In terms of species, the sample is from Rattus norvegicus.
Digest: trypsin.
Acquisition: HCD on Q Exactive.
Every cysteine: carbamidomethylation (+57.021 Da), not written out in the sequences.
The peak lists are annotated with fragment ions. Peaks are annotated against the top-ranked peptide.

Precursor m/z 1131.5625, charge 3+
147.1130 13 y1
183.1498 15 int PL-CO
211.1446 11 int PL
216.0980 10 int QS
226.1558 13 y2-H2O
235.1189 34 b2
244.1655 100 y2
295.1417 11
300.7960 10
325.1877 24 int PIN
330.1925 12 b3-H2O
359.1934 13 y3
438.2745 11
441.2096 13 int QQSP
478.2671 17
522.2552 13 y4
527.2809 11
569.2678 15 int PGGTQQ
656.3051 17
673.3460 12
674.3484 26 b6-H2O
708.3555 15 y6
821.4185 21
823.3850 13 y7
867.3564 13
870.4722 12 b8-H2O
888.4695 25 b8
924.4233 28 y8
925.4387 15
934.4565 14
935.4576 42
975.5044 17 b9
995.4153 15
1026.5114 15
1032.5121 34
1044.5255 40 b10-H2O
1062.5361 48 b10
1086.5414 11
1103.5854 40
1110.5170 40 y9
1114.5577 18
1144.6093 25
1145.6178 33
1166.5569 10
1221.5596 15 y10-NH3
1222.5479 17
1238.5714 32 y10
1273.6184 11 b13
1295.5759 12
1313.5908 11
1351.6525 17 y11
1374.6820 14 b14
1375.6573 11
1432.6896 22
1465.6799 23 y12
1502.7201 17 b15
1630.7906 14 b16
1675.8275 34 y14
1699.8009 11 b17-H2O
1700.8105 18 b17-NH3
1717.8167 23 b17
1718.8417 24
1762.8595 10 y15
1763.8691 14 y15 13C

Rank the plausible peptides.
{"HPLWTGPVSSPGGTQQSPINIQWTDSVYDPK": "99%"}